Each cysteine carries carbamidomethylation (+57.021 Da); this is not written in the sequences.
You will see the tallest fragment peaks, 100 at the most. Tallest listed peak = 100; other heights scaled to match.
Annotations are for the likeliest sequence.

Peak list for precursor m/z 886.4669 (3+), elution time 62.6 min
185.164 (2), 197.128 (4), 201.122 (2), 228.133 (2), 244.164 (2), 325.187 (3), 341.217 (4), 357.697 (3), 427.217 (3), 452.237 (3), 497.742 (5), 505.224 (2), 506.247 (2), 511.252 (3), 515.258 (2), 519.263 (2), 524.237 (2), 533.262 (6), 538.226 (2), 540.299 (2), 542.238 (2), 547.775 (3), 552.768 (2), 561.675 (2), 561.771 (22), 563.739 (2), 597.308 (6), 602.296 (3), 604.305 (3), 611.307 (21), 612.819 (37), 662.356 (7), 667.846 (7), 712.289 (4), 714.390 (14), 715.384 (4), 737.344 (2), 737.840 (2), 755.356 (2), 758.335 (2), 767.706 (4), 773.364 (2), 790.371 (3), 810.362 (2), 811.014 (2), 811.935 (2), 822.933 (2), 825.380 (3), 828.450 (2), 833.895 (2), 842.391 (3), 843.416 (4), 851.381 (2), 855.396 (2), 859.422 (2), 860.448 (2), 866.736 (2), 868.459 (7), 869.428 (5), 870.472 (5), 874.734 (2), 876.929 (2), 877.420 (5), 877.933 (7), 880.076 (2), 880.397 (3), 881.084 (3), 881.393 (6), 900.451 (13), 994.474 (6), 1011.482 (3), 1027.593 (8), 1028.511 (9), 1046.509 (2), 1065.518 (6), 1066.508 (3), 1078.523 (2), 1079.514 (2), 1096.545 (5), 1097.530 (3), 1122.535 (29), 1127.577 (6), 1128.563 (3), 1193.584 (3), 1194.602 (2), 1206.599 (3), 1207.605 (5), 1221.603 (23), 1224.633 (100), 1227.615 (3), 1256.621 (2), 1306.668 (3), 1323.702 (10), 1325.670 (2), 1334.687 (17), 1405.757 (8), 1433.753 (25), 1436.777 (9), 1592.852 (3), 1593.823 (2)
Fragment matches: y6 = 714.390, y6^2 = 357.697, y8 = 900.451, y9 = 1028.511, y10 = 1127.577, y11 = 1224.633, y11^2 = 612.819, y12 = 1323.702, y12^2 = 662.356, y13 = 1436.777, b8 = 881.393, b9 = 994.474, b9^2 = 497.742, b10 = 1065.518, b10^2 = 533.262, b11 = 1122.535, b11^2 = 561.771, b12 = 1221.603, b12^2 = 611.307, b13 = 1334.687, b13^2 = 667.846, b14 = 1433.753, y9-NH3 = 1011.482, y9-NH3^2 = 506.247, y11-NH3 = 1207.605, y11-NH3^2 = 604.305, y12-NH3 = 1306.668, b11-H2O^2 = 552.768, b12-H2O^2 = 602.296, b17-H2O^2 = 870.472, a14 = 1405.757, int VP = 197.128, int VQ = 228.133, int PVQ = 325.187, int IAGV = 341.217, int PVQGE = 511.252
Best match: RYLGGSSCIAGVLVPVQGEPGRQEK
Reliability: 99%
Elemental formula: C114H189N35O36S
Calculated monoisotopic mass: 2656.3755 Da
Precursor error: +1.3 ppm
Matched intensity: 71%
Cleavages seen: 11 of 24
Source protein: Epiplakin (Eppk1, Q8R0W0)
Species: Mus musculus
Neutral mass: 2656.379 Da

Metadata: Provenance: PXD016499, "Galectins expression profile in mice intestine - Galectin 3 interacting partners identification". The specimen is from Mus musculus. Conditions of this sample: strain: C57BL/6; material: jejunum enterocytes. Digestion was done with trypsin. The fragmentation method was HCD.